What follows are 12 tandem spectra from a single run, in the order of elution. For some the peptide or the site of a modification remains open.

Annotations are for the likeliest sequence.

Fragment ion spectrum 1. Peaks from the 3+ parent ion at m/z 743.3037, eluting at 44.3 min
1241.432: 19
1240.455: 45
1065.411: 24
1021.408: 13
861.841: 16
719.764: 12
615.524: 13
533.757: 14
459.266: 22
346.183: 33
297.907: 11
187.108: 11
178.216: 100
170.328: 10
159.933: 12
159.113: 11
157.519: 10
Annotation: 346.18 -> y4 | 459.27 -> y5 +L | 1240.46 -> y11 | 1021.41 -> y17++ | 187.11 -> b2 +VS | 159.11 -> a2
Likeliest peptide: VSGDMQK[GG]QGC[Carbamidomethyl]DC[Carbamidomethyl]EC[Carbamidomethyl]LGGGR (60%) / anything else (40%)
Neutral mass: 2226.889 Da

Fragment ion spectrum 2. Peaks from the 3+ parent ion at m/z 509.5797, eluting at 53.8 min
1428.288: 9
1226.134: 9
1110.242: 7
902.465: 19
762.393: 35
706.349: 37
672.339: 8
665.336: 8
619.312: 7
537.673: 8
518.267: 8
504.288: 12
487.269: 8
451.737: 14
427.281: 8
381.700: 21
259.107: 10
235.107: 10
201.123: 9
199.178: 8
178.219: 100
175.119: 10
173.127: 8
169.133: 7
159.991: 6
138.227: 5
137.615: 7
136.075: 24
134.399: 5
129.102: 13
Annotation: 175.12 -> y1 +R | 504.29 -> y3 +SK[GG] | 619.31 -> y4 +D | 706.35 -> y5 +S | 902.47 -> y7 +PV | 451.74 -> y7++ | 487.27 -> y3-NH3 | 259.11 -> b2-H2O
Likeliest peptide: EFGSGFPVSDSK[GG]R (90%)
Monoisotopic mass: 1525.7161 Da | Backbone bonds with an ion: 5 of 12 | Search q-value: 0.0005 | Source protein: Lysine-specific demethylase 5C (KDM5C, P41229) | Position in protein: 448-460 | Neutral mass: 1525.717 Da

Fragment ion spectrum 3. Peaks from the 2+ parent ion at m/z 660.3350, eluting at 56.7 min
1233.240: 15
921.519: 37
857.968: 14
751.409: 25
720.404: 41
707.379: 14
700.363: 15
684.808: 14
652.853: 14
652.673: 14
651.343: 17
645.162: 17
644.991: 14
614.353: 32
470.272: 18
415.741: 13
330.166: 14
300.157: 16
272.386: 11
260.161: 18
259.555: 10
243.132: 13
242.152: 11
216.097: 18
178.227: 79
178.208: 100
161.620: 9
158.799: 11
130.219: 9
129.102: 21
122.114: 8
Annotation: 260.16 -> y2 +QL | 470.27 -> b3 +INK[GG] | 700.36 -> b5 +TE | 242.15 -> y2-H2O | 243.13 -> y2-NH3 | 330.17 -> y3-NH3
Likeliest peptide: INK[GG]TEIC[Carbamidomethyl]SQL (90%)
Monoisotopic mass: 1318.6551 Da | Backbone bonds with an ion: 3 of 9 | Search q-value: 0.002 | Source protein: STEAP1 protein (STEAP1, Q9UHE8) | Position in protein: 330-339 | Neutral mass: 1318.655 Da

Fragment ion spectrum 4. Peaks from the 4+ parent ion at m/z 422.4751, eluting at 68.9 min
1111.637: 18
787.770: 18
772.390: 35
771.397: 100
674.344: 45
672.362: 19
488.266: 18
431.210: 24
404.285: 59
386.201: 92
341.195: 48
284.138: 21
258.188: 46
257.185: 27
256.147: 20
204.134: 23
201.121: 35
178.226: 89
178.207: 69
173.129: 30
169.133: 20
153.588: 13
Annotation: 204.13 -> y2 +GK | 341.20 -> y3 +H | 488.27 -> y4 +F | 674.34 -> y5 +W | 771.40 -> y6 +P | 386.20 -> y6++ | 672.36 -> b6 | 431.21 -> int PWF
Likeliest peptide: AGTK[GG]LSLMPWFHGK (90%)
Monoisotopic mass: 1685.8712 Da | Backbone bonds with an ion: 6 of 13 | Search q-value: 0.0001 | Source protein: Tyrosine-protein kinase CSK (CSK, P41240) | Position in protein: 73-86 | Neutral mass: 1685.871 Da

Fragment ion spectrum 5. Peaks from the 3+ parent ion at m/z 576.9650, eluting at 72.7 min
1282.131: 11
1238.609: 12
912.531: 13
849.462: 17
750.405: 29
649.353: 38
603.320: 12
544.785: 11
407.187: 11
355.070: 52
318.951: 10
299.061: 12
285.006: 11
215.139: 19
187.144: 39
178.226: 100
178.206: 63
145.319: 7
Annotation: 649.35 -> y7 | 750.41 -> y8 +T | 849.46 -> y9 +V
Likeliest peptide: LDDFFK[GG]VTGSLSSAK (60%) / anything else (40%)
Neutral mass: 1727.873 Da

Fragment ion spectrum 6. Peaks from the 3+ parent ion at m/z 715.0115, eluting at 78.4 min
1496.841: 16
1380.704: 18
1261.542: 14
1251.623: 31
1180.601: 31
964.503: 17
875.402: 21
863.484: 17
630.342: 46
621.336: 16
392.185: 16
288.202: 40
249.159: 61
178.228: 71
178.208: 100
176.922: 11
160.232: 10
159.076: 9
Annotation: 288.20 -> y2 +LR | 621.34 -> y5 +AFD | 863.48 -> y6 +K[GG] | 964.50 -> y7 +T | 1180.60 -> y9 +DT | 1251.62 -> y10 +A | 392.19 -> b3 +YLD | 249.16 -> a2
Likeliest peptide: YLDLEEEADTTK[GG]AFDLR (90%)
Monoisotopic mass: 2142.0117 Da | Backbone bonds with an ion: 7 of 16 | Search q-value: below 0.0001 | Source protein: BAG family molecular chaperone regulator 5 (BAG5, Q9UL15) | Position in protein: 255-271 | Neutral mass: 2142.013 Da

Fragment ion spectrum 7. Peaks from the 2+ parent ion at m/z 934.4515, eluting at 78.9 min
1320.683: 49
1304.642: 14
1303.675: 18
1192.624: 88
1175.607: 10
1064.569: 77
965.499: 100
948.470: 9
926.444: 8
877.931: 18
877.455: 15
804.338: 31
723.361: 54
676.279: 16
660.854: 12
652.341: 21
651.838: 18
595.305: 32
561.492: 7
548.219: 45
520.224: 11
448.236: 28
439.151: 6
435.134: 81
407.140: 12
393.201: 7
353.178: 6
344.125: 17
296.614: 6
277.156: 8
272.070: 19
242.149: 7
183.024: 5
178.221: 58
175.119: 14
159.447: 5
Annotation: 175.12 -> y1 +R | 448.24 -> y3 +C[Carbamidomethyl]I | 595.31 -> y4 +F | 723.36 -> y5 +Q | 965.50 -> y6 +K[GG] | 1064.57 -> y7 +V | 1192.62 -> y8 +Q | 1320.68 -> y9 +Q | 660.85 -> y9++ | 272.07 -> b2 +[Gln->pyro-Glu]-QC[Carbamidomethyl] | 435.13 -> b3 +Y | 548.22 -> b4 +L | 676.28 -> b5 +Q | 804.34 -> b6 +Q | 948.47 -> y6-NH3 | 1175.61 -> y8-NH3 | 1303.68 -> y9-NH3 | 652.34 -> y9-NH3++ | 407.14 -> a3 | 520.22 -> a4 | 242.15 -> int LQ | 277.16 -> int YL
Likeliest peptide: [Gln->pyro-Glu]-QC[Carbamidomethyl]YLQQVK[GG]QFC[Carbamidomethyl]IR (99%)
Monoisotopic mass: 1866.8869 Da | Backbone bonds with an ion: 10 of 12 | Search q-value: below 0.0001 | Source protein: E3 ubiquitin-protein ligase RNF213 (RNF213, Q63HN8) | Position in protein: 4257-4269 | Neutral mass: 1866.888 Da

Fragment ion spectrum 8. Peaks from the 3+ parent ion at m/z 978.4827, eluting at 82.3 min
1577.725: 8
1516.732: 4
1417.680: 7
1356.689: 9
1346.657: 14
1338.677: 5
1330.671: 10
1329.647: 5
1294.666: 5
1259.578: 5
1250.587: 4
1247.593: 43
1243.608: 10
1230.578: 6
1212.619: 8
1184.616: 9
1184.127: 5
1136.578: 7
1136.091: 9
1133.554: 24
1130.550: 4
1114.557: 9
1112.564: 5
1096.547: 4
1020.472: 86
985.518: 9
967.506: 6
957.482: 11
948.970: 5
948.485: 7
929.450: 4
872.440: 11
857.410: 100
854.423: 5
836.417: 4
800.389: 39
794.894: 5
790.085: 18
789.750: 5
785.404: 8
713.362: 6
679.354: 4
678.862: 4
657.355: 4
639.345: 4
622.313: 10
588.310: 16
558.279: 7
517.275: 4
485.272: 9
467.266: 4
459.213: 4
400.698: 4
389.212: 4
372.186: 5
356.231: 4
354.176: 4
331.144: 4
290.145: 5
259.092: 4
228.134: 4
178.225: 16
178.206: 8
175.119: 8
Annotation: 175.12 -> y1 +R | 290.15 -> y2 +D | 389.21 -> y3 +V | 517.28 -> y4 +Q | 588.31 -> y5 +A | 800.39 -> y7 +PD | 400.70 -> y7++ | 857.41 -> y8 +G | 1020.47 -> y9 +Y | 1133.55 -> y10 +L | 1247.59 -> y11 +N | 1346.66 -> y12 +V | 1417.68 -> y13 +A | 1577.73 -> y14 +C[Carbamidomethyl] | 372.19 -> b2 +EK[GG] | 485.27 -> b3 +I | 657.36 -> b5 +TA | 785.40 -> b6 +Q | 872.44 -> b7 +S | 985.52 -> b8 +I | 1114.56 -> b9 +E | 1243.61 -> b10 +E | 622.31 -> b10++ | 1356.69 -> b11 +L | 678.86 -> b11++ | 1516.73 -> b12 +C[Carbamidomethyl] | 957.48 -> b16++ | 558.28 -> y10-H2O++ | 1230.58 -> y11-NH3 | 1329.65 -> y12-NH3 | 1130.55 -> y20-NH3++ | 354.18 -> b2-H2O | 467.27 -> b3-H2O | 639.35 -> b5-H2O | 854.42 -> b7-H2O | 967.51 -> b8-H2O | 1096.55 -> b9-H2O | 1338.68 -> b11-H2O | 948.49 -> b16-H2O++ | 948.97 -> b16-NH3++ | 228.13 -> int NL | 259.09 -> int EE | 331.14 -> int C[Carbamidomethyl]AV
Likeliest peptide: EK[GG]ITAQSIEELC[Carbamidomethyl]AVNLYGPDAQVDR (99%)
Monoisotopic mass: 2932.4237 Da | Backbone bonds with an ion: 21 of 24 | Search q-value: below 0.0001 | Source protein: DNA-dependent protein kinase catalytic subunit (PRKDC, P78527) | Position in protein: 1421-1445 | Neutral mass: 2932.426 Da

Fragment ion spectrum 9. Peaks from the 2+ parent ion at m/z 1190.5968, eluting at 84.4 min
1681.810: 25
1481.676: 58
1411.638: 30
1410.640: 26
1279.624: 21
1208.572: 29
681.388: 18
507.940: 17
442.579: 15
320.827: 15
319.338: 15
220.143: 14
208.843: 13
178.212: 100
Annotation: 1208.57 -> y9 | 1279.62 -> y10 +A | 1410.64 -> y11 +M | 1481.68 -> y12 +A | 1681.81 -> y14 +SI | 681.39 -> b6-H2O | 1411.64 -> y11 iso1
Likeliest peptide: LIEETISIAMATK[GG]ENMTSQR (90%)
Monoisotopic mass: 2379.1774 Da | Backbone bonds with an ion: 5 of 19 | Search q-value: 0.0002 | Source protein: Golgi SNAP receptor complex member 1 (GOSR1, O95249) | Position in protein: 176-195 | Neutral mass: 2379.179 Da

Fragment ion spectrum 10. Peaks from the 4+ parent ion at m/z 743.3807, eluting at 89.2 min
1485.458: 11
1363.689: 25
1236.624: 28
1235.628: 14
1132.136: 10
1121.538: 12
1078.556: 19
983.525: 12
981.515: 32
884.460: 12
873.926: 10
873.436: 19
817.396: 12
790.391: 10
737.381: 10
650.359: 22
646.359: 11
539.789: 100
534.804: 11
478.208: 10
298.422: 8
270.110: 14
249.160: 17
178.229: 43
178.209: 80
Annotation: 650.36 -> y6 | 737.38 -> y7 +S | 884.46 -> y8 +F | 981.52 -> y9 +P | 1078.56 -> y10 +P | 539.79 -> y10++ | 1121.54 -> b9 | 1363.69 -> b11 +LE | 873.44 -> b15++ | 270.11 -> int PGD
Likeliest peptide: GIK[GG]DDEHIVLEPGDLFPPFSPPPSPR (90%)
Monoisotopic mass: 2969.4923 Da | Backbone bonds with an ion: 8 of 25 | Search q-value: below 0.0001 | Source protein: Transmembrane protein 94 (TMEM94, Q12767) | Position in protein: 202-227 | Neutral mass: 2969.494 Da

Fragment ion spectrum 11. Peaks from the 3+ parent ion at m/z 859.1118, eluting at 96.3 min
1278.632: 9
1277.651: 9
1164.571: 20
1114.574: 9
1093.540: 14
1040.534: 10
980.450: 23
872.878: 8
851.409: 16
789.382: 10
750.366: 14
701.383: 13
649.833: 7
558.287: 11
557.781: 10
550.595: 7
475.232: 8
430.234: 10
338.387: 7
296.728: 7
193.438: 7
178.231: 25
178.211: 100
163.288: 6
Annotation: 750.37 -> y6 | 851.41 -> y7 +T | 980.45 -> y8 +E | 1093.54 -> y9 +L | 1164.57 -> y10 +A | 1277.65 -> y11 +L | 475.23 -> b3 +MK[GG]T | 789.38 -> b6 +LSN | 1114.57 -> b9 +PLD | 557.78 -> b9++ | 649.83 -> b11++ +LA | 558.29 -> b9++ iso1
Likeliest peptide: MK[GG]TLSNPLDLALALETTNSLC[Carbamidomethyl]R (90%)
Monoisotopic mass: 2574.3146 Da | Backbone bonds with an ion: 9 of 21 | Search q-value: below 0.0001 | Source protein: SURP and G-patch domain-containing protein 2 (SUGP2, Q8IX01) | Position in protein: 456-477 | Neutral mass: 2574.314 Da

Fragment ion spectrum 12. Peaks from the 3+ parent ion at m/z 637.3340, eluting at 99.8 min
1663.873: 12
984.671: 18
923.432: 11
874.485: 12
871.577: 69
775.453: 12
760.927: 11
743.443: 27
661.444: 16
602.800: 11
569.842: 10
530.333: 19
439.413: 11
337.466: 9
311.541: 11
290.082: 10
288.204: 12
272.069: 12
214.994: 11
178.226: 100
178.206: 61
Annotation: 288.20 -> y2 +LR | 530.33 -> y4 +LE | 743.44 -> y6 +NV | 874.49 -> y7 +M | 923.43 -> b7
Likeliest peptide: GYK[GG]SIMELMNVLELR (90%)
Monoisotopic mass: 1908.9801 Da | Backbone bonds with an ion: 5 of 14 | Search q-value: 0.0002 | Source protein: Structural maintenance of chromosomes protein 3 (SMC3, Q9UQE7) | Position in protein: 1010-1024 | Neutral mass: 1908.980 Da

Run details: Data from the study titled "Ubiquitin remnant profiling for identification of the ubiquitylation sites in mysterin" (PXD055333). Source species: Homo sapiens. For digestion, trypsin was used. The measurements used Orbitrap Fusion Lumos as the mass spectrometer and HCD for fragmentation.